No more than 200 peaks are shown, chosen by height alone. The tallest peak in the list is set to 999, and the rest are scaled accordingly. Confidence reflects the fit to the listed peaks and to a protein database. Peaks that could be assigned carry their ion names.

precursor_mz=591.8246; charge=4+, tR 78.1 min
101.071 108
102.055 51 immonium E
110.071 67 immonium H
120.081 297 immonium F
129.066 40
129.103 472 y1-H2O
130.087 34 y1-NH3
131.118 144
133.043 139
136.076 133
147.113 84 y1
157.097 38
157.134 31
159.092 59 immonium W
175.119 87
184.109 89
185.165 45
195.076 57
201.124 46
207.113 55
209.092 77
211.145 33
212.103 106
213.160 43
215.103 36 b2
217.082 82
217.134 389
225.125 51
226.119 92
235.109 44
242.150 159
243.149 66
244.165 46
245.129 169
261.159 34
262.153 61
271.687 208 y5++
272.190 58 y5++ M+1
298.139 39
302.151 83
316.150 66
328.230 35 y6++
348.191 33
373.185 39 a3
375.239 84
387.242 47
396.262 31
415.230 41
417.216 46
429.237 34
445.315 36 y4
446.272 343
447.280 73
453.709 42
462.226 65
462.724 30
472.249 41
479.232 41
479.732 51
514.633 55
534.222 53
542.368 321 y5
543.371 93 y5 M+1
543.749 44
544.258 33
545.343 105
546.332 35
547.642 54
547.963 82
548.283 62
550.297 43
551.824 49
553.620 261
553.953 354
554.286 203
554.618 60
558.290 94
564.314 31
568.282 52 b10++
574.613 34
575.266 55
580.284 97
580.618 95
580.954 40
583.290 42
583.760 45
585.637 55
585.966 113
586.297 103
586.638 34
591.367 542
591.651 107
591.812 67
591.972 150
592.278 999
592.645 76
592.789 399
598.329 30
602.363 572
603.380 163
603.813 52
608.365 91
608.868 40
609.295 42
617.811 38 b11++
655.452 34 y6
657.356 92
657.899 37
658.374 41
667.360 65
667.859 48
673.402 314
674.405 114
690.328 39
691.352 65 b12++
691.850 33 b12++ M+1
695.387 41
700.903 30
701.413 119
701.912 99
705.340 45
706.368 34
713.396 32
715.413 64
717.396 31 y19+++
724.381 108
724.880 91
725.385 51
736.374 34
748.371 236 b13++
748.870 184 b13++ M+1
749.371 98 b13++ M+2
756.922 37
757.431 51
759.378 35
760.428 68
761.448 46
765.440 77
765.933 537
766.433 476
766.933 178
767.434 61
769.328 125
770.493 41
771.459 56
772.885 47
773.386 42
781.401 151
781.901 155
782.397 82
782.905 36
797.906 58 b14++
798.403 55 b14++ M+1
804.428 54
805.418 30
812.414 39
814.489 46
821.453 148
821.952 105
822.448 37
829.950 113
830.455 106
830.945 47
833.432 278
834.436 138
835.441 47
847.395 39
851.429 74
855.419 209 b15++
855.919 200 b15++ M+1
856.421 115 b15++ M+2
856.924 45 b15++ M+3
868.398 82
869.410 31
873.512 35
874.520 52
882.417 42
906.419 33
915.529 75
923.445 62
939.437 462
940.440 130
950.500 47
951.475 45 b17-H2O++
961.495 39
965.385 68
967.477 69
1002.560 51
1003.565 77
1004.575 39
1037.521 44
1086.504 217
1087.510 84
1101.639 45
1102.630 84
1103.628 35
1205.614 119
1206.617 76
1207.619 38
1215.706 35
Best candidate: VDWKETPAAHVFNVDLPGLKK
Match probability: 90%
Modified residues: none
Elemental formula: C110H170N28O30
Calculated mass: 2363.2638 Da
Precursor mass error: +2.3 ppm
Intensity explained: 17%
Precursor neutral mass: 2363.269 Da
Order taken from the database: V1-D2, W3-H10, G18-K20
Further peaks fit a co-eluting peptide: LQESVIVEISKEQIR (3+), giving y1 175.119, b2 242.150, y5 673.402, y6 760.428, y7 873.512, y8 1002.560

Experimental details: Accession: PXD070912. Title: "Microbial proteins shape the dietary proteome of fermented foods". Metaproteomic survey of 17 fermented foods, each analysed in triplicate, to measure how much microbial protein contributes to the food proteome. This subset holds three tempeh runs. Conditions of this sample: material: tempeh; extract: SDS lysate, S-Trap tryptic peptides. Protease: trypsin. Precursors were fragmented using HCD; instrument: Orbitrap Exploris 480.